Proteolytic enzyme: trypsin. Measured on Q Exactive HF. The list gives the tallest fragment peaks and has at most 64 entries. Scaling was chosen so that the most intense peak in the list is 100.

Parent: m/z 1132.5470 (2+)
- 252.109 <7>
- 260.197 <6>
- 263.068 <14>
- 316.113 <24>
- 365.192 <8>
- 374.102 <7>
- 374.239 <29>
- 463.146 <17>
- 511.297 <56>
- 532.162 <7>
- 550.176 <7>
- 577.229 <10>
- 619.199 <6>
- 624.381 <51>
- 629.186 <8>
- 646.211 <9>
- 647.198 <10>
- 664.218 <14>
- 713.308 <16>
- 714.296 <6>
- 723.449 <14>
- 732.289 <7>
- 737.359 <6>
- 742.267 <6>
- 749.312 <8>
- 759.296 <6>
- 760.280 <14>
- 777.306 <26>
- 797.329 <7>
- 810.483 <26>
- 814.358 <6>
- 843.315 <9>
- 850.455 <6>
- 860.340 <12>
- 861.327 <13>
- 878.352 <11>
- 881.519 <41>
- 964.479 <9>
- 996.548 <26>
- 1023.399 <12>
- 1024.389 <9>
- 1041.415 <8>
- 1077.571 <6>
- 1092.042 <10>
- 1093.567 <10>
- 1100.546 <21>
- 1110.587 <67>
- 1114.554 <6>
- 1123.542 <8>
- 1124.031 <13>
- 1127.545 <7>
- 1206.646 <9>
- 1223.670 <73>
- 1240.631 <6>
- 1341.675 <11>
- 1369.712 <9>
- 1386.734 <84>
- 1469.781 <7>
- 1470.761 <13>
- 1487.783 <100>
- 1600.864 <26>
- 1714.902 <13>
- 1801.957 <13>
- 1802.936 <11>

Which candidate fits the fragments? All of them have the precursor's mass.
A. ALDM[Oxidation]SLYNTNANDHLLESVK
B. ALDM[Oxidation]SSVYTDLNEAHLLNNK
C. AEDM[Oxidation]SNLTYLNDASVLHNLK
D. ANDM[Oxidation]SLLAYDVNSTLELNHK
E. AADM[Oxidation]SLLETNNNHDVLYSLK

C, namely AEDM[Oxidation]SNLTYLNDASVLHNLK.

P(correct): 99%
Labelled peaks: int. HN (252.109); y2 (260.197); int. DM[Oxidation] (263.068); b3 (316.113); int. LHN (365.192); y3 (374.239); b4 (463.146); y4 (511.297); b5 (550.176); y5 (624.381); b6-H2O (646.211); b6-NH3 (647.198); b6 (664.218); b7-CH4SO (713.308); y6 (723.449); a7 (749.312); b7-H2O (759.296); b7-NH3 (760.280); b7 (777.306); y7 (810.483); b8-CH4SO (814.358); b8-H2O (860.340); b8-NH3 (861.327); b8 (878.352); y8 (881.519); y9 (996.548); b9-H2O (1023.399); b9-NH3 (1024.389); b9 (1041.415); y10-NH3 (1093.567); precursor-CH4SO²⁺ (1100.546); y10 (1110.587); precursor-H2O²⁺ (1123.542); precursor-NH3²⁺ (1124.031); y11-NH3 (1206.646); y11 (1223.670); y12-NH3 (1369.712); y12 (1386.734); y13-H2O (1469.781); y13-NH3 (1470.761); y13 (1487.783); y14 (1600.864); y15 (1714.902)